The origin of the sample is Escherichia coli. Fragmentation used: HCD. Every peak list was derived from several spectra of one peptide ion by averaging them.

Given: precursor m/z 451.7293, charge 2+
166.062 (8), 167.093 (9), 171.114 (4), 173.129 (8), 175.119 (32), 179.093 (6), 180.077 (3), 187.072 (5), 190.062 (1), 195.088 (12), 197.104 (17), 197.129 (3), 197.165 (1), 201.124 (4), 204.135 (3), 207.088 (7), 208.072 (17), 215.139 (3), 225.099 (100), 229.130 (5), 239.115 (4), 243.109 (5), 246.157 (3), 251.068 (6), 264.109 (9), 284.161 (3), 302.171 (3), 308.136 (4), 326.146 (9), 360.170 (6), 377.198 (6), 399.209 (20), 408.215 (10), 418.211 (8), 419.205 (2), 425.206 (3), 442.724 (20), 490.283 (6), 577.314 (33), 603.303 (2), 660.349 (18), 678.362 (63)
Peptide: SHTSIMAR
How sure: 0.99
Modifications: none
Calculated monoisotopic mass: 901.4440 Da
Share of listed intensity explained: 76%
Backbone bonds with an ion: 7 of 7
Organism: Escherichia coli
Assignments: 173.13 SI-CO internal, 175.12 y1, 197.10 a2, 201.12 SI internal, 225.10 b2, 229.13 y2-NH3, 239.12 HT internal, 246.16 y2, 284.16 TSI-H2O internal, 302.17 TSI internal, 308.14 b3-H2O, 326.15 b3, 360.17 y3-NH3, 377.20 y3, 399.21 y7-H2O^2, 408.22 y7^2, 442.72 parent-H2O^2, 490.28 y4, 577.31 y5, 660.35 y6-H2O, 678.36 y6